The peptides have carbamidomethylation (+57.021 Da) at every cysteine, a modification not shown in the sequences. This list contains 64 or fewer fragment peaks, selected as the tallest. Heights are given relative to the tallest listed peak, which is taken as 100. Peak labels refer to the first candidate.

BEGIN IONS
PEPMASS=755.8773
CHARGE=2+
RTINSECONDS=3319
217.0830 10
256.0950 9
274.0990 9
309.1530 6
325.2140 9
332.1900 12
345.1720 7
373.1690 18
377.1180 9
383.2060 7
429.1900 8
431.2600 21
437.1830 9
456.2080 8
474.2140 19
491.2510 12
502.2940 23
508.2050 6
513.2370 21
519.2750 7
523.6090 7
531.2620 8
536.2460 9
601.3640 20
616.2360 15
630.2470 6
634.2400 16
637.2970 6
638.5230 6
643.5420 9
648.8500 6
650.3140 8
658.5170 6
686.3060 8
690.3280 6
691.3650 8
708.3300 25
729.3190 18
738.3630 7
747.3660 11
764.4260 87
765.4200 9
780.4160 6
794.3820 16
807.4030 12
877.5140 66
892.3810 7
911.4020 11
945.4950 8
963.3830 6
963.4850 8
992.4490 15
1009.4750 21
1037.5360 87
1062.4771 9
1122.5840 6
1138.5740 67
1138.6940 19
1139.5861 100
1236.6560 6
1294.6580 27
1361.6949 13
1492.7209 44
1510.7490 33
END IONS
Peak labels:
332.1900  y3
431.2600  y4
502.2940  y5
601.3640  y6
764.4260  y7
877.5140  y8
1037.5360  y9
519.2750  y9^2+
1138.5740  y10
1294.6580  y12
217.0830  b2
274.0990  b3
373.1690  b4
474.2140  b5
634.2400  b6
1009.4750  b9
256.0950  b3-H2O
456.2080  b5-H2O
616.2360  b6-H2O
729.3190  b7-H2O
892.3810  b8-H2O
1062.4771  b10-H2O
345.1720  a4
747.3660  precursor-NH3^2+
1510.7490  precursor
437.1830  int(CIY)
536.2460  int(CIYV)
Proposed peptides:
* DTGVTCIYVAVGQK: 99%
Mods: only the fixed ones
Monoisotopic mass: 1509.7497 Da
Intensity explained: 58%
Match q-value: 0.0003
Precursor neutral mass: 1509.740 Da
Residues the ladder does not order: D1-T2, G12-K14

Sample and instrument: The protease here was trypsin. Tandem mass spectra were obtained on timsTOF Pro.